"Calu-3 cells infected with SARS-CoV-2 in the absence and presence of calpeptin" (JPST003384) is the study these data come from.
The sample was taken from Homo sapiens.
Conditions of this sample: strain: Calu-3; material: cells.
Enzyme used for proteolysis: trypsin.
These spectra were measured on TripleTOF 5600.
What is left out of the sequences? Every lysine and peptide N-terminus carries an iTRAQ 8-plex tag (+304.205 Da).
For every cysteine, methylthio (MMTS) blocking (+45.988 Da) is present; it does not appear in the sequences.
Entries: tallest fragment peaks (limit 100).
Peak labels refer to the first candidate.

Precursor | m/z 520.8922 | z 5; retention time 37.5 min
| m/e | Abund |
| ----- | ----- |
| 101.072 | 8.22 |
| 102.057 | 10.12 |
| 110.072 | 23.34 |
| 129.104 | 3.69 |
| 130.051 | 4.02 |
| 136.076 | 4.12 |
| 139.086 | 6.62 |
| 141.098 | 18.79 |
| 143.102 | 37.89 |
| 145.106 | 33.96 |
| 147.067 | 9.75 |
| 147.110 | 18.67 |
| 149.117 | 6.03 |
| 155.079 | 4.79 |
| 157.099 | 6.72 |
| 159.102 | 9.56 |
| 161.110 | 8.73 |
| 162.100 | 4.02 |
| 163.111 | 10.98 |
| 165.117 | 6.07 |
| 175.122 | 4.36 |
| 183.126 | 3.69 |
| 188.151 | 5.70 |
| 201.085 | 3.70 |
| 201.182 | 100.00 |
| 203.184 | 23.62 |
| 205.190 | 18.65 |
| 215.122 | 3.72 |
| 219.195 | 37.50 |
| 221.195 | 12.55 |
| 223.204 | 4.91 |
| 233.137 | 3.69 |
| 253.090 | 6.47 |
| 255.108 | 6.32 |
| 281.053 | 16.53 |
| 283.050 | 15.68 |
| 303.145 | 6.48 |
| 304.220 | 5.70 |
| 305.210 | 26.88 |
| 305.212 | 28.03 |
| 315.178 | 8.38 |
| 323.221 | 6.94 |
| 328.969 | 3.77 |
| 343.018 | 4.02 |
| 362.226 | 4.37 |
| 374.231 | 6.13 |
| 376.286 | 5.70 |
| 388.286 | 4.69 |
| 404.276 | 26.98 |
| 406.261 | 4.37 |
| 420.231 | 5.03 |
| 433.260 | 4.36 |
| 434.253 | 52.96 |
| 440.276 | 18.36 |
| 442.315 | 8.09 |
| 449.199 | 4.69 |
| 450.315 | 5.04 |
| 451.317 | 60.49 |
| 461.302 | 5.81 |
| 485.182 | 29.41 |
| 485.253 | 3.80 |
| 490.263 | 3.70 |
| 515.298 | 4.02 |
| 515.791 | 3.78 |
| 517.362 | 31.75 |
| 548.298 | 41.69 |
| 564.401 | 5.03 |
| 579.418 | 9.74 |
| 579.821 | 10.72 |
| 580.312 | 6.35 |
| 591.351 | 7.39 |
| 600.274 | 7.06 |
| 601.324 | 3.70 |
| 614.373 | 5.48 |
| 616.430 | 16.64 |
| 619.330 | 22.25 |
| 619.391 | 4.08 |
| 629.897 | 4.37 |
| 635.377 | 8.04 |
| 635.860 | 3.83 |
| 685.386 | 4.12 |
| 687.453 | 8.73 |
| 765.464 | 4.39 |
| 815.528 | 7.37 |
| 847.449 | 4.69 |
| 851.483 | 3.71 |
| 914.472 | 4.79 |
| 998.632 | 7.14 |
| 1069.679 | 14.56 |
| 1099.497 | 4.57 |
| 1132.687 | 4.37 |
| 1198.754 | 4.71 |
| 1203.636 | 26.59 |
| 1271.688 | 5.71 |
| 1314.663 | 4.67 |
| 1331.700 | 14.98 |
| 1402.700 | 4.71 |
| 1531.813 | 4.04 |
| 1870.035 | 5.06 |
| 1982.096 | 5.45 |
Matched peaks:
451.317 y1
434.253 b1
548.298 b2
305.212 tag ion
1203.636 b8
619.330 b3
1331.700 b9
1069.679 y4
442.315 y2++
635.377 y6++
591.351 a3
998.632 y3
1982.096 y12
1402.700 b10
847.449 b5
1314.663 b9-NH3
406.261 a1
601.324 b3-H2O
Match: ENAIDRAEQAEADKK
Chance of being right: 0.60
Also possible: ENALDRAEQAEADKK [0.35]
Leucine and isoleucine cannot be told apart here.
Neutral mass: 2599.425 Da